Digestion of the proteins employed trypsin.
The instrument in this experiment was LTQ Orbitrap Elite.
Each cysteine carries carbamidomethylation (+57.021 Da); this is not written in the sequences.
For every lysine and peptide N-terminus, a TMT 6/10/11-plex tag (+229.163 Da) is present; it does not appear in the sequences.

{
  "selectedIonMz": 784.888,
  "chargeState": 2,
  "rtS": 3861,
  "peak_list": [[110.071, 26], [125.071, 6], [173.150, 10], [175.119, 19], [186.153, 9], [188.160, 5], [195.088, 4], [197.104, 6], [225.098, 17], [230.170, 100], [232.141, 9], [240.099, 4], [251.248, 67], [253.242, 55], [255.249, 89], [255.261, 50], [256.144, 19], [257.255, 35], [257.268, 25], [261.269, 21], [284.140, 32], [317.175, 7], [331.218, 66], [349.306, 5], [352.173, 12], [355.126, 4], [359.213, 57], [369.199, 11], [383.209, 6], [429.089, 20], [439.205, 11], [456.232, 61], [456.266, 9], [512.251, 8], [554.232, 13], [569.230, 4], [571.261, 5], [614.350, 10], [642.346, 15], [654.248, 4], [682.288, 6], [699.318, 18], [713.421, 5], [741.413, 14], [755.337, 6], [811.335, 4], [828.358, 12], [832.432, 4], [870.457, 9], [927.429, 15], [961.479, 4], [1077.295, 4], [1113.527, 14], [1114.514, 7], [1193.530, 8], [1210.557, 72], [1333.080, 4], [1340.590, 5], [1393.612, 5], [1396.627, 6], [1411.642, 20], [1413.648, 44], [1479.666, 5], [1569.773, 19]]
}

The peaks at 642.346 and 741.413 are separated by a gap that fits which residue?
Measured gap 99.067 versus residue mass 99.068: a match to valine (V).

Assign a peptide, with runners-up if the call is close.
EPWVEQDSHGR [99%]

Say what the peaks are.
- imm H, 110.071
- y1, 175.119
- cleaved tag, 230.170
- y2, 232.141
- a1, 331.218
- y3-NH3, 352.173
- b1, 359.213
- y3, 369.199
- internal-PWV, 383.209
- y4-NH3, 439.205
- y4, 456.232
- b2, 456.266
- internal-PWVE, 512.251
- y5-NH3, 554.232
- y5, 571.261
- a3, 614.350
- b3, 642.346
- y6-NH3, 682.288
- y6, 699.318
- a4, 713.421
- b4, 741.413
- internal-PWVEQD, 755.337
- y7-NH3, 811.335
- y7, 828.358
- b5, 870.457
- y8, 927.429
- y10-NH3, 1193.530
- y10, 1210.557

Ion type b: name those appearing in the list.
b1, b2, b3, b4 and b5.